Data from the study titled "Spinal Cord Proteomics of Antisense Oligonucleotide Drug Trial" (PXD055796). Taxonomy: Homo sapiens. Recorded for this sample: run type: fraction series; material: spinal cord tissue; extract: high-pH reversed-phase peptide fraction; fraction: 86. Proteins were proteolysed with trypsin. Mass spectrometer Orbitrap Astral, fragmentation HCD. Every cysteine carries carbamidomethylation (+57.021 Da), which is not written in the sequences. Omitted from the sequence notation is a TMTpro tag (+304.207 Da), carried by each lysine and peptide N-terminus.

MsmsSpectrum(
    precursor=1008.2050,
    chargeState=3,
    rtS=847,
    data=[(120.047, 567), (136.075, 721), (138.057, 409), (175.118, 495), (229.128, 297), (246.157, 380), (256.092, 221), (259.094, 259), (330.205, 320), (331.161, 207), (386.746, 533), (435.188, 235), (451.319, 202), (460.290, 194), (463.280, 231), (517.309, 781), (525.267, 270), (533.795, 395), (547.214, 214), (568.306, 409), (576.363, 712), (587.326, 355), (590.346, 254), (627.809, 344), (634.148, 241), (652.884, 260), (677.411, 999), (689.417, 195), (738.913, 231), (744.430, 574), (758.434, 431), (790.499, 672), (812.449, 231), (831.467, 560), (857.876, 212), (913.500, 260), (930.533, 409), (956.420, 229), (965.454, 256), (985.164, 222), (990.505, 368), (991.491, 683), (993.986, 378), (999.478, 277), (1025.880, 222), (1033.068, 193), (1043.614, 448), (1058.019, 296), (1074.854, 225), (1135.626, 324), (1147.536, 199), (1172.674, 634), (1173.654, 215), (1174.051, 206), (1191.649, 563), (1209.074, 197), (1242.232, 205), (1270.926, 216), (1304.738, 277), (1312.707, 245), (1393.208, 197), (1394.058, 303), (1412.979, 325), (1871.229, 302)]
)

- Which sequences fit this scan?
  GTITIQDTGIGMTQEELVSNLGTIAR
Match confidence: 99%
Runners-up: -

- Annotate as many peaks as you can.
  175.12 -> y1, 229.13 -> y2-NH3, 246.16 -> y2, 460.29 -> y4, 463.28 -> b2, 517.31 -> y5, 576.36 -> b3, 677.41 -> b4, 744.43 -> y7, 790.50 -> b5, 831.47 -> y8, 913.50 -> y9-NH3, 930.53 -> y9, 1043.61 -> y10, 1172.67 -> y11, 1173.65 -> b9-H2O, 1191.65 -> b9, 1304.74 -> b10

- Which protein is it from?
  Heat shock protein 75 kDa, mitochondrial (TRAP1, Q12931), residues 152 to 177.

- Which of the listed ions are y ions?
  y1, y2, y4, y5, y7, y8, y9, y10 and y11.

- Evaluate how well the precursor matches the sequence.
  m/z (calc) = 1008.2065; error = -1.5 ppm.